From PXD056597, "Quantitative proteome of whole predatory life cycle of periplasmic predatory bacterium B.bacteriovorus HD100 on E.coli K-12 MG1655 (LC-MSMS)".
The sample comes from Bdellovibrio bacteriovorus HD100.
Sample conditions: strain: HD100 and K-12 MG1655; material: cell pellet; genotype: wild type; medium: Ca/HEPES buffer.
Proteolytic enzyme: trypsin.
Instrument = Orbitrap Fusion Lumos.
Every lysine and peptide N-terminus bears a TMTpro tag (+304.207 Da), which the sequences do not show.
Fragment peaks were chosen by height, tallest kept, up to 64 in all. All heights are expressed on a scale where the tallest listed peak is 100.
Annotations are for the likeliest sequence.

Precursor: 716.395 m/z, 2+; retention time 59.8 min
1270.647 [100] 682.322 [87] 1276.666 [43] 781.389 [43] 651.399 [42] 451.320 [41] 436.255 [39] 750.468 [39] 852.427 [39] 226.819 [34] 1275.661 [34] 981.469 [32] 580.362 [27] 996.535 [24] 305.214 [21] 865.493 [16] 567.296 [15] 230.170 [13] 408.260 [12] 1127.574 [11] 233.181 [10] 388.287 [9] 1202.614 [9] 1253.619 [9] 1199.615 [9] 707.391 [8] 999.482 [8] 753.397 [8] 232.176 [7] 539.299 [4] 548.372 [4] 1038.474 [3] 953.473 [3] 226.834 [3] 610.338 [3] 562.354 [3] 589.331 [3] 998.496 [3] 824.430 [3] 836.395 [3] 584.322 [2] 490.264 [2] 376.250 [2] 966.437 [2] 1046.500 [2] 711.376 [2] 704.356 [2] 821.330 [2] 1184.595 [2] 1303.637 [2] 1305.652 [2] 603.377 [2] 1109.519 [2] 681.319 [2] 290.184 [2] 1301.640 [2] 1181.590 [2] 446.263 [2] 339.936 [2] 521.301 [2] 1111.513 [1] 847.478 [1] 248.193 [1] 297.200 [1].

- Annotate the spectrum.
  y1 +K	451.320
y2 +E	580.362
y3 +A	651.399
y4 +V	750.468
y5 +D	865.493
y6 +M	996.535
b1 +M	436.255
b2 +M	567.296
b3 +D	682.322
b4 +V	781.389
b5 +A	852.427
b6 +E	981.469
y2-H2O	562.354
y5-H2O	847.478
a1	408.260
a2	539.299
a4	753.397
a5	824.430
a6	953.473
precursor-H2O^2	707.391
intact tag	305.214

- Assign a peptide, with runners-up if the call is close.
  MMDVAEK (secure)

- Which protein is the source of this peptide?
  Ribonuclease PH (rph, Q6MJR9), residues 215 to 221.